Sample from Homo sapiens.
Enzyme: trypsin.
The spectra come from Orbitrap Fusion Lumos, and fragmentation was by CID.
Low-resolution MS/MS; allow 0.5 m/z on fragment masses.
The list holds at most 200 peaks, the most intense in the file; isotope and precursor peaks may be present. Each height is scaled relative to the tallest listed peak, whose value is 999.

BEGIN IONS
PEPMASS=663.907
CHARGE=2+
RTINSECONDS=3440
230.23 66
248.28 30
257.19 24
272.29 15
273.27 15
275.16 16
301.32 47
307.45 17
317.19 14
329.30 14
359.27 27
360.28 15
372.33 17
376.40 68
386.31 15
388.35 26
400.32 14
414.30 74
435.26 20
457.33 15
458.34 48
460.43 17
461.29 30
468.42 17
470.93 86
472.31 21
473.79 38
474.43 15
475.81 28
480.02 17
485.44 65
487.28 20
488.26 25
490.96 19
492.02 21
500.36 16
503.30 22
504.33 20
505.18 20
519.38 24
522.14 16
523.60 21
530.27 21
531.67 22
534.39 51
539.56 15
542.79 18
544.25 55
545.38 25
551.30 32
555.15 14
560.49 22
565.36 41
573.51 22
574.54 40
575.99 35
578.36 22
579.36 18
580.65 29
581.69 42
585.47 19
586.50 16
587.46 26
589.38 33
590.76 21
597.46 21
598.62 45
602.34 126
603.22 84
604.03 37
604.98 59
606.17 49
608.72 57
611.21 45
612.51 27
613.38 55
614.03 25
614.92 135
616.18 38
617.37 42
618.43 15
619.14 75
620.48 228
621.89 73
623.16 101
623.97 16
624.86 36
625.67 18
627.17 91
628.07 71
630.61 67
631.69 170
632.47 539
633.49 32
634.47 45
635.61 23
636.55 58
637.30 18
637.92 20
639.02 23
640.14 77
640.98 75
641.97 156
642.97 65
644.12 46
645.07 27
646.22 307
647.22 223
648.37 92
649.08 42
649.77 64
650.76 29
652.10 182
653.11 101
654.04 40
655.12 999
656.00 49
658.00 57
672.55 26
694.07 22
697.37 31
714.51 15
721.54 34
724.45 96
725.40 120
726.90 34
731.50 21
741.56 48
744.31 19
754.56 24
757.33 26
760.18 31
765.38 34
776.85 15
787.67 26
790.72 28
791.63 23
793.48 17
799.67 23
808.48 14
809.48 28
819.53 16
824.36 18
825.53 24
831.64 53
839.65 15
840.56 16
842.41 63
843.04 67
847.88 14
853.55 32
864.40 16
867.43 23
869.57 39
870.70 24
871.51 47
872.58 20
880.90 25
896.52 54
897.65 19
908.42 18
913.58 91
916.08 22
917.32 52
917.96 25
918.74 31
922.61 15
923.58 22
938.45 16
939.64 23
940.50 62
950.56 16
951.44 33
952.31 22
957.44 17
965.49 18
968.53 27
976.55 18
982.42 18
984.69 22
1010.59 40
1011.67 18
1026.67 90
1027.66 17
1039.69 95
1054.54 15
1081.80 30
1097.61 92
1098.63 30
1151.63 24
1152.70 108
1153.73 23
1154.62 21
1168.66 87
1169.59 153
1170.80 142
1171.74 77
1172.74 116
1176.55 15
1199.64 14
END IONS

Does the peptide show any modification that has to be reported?
Yes, it bears a TMT 6/10/11-plex tag on the N-terminus.

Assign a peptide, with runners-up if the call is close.
(tmt)-ALAQQQAVIR (near certain)

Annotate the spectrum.
301.32 b1; 414.30 b2; 458.34 y4; 485.44 b3; 613.38 b4; 655.12 parent-H2O(2+); 724.45 b5-NH3; 741.56 b5; 869.57 b6; 870.70 b6+i; 913.58 y8; 923.58 b7-NH3; 940.50 b7; 1026.67 y9; 1027.66 y9+i; 1039.69 b8; 1152.70 b9; 1153.73 b9+i

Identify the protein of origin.
Olfactomedin-like protein 2A (OLFML2A, Q68BL7), residues 280 to 289.

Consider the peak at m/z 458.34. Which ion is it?
m/z 458.34 = y4; the last 4 residues (AVIR), charge 1+.

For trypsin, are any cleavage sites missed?
No site was missed.